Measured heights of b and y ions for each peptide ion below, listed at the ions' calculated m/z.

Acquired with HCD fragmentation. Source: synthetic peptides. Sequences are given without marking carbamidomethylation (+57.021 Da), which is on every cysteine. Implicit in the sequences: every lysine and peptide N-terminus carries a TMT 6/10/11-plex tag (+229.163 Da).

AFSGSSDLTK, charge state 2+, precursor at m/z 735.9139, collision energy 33
* 301.207  67 b1
* 376.276  56 y1
* 448.276  56 b2
* 477.323  33 y2
* 535.308  22 b3
* 590.407  100 y3
* 592.329  11 b4
* 679.361  11 b5
* 705.434  11 y4
* 766.393  11 b6
* 792.466  11 y5
* 881.420  89 b7
* 936.520  22 y7
* 994.504  22 b8
* 1023.552  33 y8
* 1095.552  11 b9
* 1170.620  44 y9

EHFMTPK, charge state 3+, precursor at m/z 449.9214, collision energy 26
* 237.168  39 y2++
* 248.639  10 b2++
* 287.692  7 y3++
* 322.174  64 b3++
* 359.213  5 b1
* 376.276  17 y1
* 387.694  24 b4++
* 438.218  19 b5++
* 473.328  100 y2
* 495.276  2 y6++
* 496.272  59 b2
* 574.376  24 y3
* 643.340  21 b3
* 705.417  9 y4
* 774.381  6 b4
* 875.428  5 b5

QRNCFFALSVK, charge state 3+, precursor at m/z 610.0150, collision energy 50
* 120.081  100 imm(F)
* 257.669  7 b2++
* 314.690  8 b3++
* 358.229  15 b1
* 376.276  41 y1
* 394.705  12 b4++
* 468.240  8 b5++
* 475.344  9 y2
* 514.330  4 b2
* 541.774  12 b6++
* 562.376  17 y3
* 577.292  5 b7++
* 628.373  5 b3
* 675.460  5 y4
* 746.497  2 y5
* 788.404  3 b4
* 935.472  5 b5
* 1082.540  5 b6
* 1153.577  1 b7

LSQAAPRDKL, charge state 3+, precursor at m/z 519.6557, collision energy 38
* 343.254  12 b1
* 429.274  7 y5++
* 430.286  7 b2
* 464.793  3 y6++
* 477.290  6 b7++
* 489.360  19 y2
* 500.311  4 y7++
* 534.804  14 b8++
* 558.345  27 b3
* 564.340  3 y8++
* 604.387  10 y3
* 607.856  21 y9++
* 629.382  31 b4
* 700.419  100 b5
* 857.541  1 y5

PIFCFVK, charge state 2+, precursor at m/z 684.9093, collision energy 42
* 327.223  11 b1
* 376.276  100 y1
* 440.307  75 b2
* 475.344  33 y2
* 587.375  33 b3
* 622.413  26 y3
* 747.406  28 b4
* 782.443  26 y4
* 894.474  20 b5
* 929.512  24 y5
* 993.543  7 b6
* 1042.596  4 y6

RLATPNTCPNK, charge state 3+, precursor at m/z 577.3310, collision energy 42
* 193.639  4 b1++
* 250.181  1 b2++
* 285.700  1 b3++
* 294.189  12 y3++
* 336.224  6 b4++
* 374.205  2 y4++
* 376.276  37 y1
* 384.750  3 b5++
* 386.271  8 b1
* 441.772  35 b6++
* 490.319  39 y2
* 492.295  11 b7++
* 499.355  2 b2
* 530.276  4 y7++
* 570.393  3 b3
* 572.311  7 b8++
* 587.371  100 y3
* 671.440  8 b4
* 747.402  11 y4
* 848.450  3 y5
* 882.536  12 b6
* 983.584  3 b7

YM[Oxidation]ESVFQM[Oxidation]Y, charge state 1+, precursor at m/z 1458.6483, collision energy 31
* 329.117  9 y2
* 393.234  59 b1
* 457.175  6 y3
* 540.269  22 b2
* 604.244  4 y4
* 669.312  39 b3
* 756.344  94 b4
* 855.412  100 b5
* 1002.480  74 b6
* 1130.539  76 b7
* 1277.574  7 b8

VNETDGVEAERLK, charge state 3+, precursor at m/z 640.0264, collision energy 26
* 323.234  16 y3++
* 329.239  8 b1
* 376.276  11 y1
* 423.274  27 y5++
* 443.282  1 b2
* 489.360  7 y2
* 565.840  100 y8++
* 572.324  6 b3
* 623.354  3 y9++
* 673.372  2 b4
* 673.878  11 y10++
* 715.360  7 b11++
* 738.399  3 y11++
* 771.902  6 b12++
* 788.399  46 b5
* 795.420  22 y12++
* 845.420  10 b6
* 944.489  5 b7
* 1073.531  13 b8
* 1144.568  1 b9
* 1273.611  6 b10

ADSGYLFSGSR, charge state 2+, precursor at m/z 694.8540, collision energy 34
* 175.119  56 y1
* 262.151  5 y2
* 301.207  35 b1
* 319.172  12 y3
* 406.204  14 y4
* 416.234  100 b2
* 503.266  11 b3
* 553.273  9 y5
* 560.288  19 b4
* 666.357  8 y6
* 723.351  48 b5
* 829.420  3 y7
* 836.435  38 b6
* 886.442  7 y8
* 973.474  43 y9
* 983.504  13 b7
* 1070.536  7 b8
* 1088.501  12 y10
* 1127.557  3 b9
* 1214.589  6 b10